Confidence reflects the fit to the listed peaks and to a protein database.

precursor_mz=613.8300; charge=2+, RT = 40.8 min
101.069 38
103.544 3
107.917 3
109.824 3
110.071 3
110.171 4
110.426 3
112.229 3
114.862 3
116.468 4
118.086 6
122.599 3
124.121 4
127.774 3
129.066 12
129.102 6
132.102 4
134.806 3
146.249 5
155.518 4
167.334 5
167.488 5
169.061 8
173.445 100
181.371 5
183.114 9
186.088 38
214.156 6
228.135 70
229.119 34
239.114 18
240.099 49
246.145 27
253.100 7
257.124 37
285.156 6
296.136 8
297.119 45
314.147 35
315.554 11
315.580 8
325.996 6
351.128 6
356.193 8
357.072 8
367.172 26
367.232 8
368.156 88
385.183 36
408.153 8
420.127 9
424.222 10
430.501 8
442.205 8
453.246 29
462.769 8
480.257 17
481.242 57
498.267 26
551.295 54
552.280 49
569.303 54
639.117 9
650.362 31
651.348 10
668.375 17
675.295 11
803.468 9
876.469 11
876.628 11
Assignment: QQQIAVQGQQV 0.99
Modified residues: none; Molecular formula: C51H87N17O18; Monoisotopic mass: 1225.6415 Da; Intensity explained: 65%; Cleavages seen: 7 of 10; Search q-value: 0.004; Source protein: Nuclear transcription factor Y subunit alpha (NFYA, P23511); Stretches of unproven order: Q7-Q9
Fragment ions: a1 = 101.07; y1 = 118.09; internal-QG = 186.09; y2-H2O = 228.14; y2-NH3 = 229.12; b2-H2O = 239.11; b2-NH3 = 240.10; y2 = 246.15; b2 = 257.12; internal-VQG = 285.16; internal-QGQ = 314.15; y3-H2O = 356.19; b3-H2O = 367.17; b3-NH3 = 368.16; b3 = 385.18; internal-QGQQ = 442.21; b4-H2O = 480.26; b4-NH3 = 481.24; b4 = 498.27; b5-H2O = 551.30; b5-NH3 = 552.28; b5 = 569.30; b6-H2O = 650.36; b6-NH3 = 651.35; b6 = 668.38

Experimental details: Species: Homo sapiens. Protease digestion: not performed. Run on Orbitrap Fusion.